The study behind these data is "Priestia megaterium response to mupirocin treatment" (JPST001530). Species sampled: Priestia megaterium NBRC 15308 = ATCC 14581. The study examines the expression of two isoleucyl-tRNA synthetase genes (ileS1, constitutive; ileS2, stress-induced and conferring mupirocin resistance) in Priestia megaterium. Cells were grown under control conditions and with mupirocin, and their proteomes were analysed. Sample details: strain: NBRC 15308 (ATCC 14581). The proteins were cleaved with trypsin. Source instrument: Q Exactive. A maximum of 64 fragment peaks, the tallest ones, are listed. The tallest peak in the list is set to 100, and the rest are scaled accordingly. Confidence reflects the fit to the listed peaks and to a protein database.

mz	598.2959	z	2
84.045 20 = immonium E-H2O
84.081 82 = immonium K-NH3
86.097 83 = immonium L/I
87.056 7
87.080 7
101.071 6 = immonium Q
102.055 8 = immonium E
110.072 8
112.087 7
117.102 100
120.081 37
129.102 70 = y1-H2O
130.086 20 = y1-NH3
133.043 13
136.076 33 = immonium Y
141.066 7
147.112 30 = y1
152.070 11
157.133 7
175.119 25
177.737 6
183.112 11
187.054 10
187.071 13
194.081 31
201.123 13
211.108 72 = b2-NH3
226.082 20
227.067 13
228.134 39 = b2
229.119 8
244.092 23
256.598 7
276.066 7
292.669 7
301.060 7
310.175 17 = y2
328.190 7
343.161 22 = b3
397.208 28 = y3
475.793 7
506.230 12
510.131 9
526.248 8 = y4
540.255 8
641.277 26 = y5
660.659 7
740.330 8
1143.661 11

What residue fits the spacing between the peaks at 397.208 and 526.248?
Gap 129.040: glutamate (E), residue mass 129.043.

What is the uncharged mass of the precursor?
The m/z less the proton mass (1.00728), all multiplied by 2, is 1194.577 Da.

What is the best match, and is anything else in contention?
{"VQDLVDESYK": "99%"}

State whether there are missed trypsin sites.
Missed cleavages: none.

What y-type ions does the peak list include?
y1, y2, y3, y4 and y5.

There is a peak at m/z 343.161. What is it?
The peak at m/z 343.161 comes from b3, that is, the first 3 residues (VQD), charge 1+.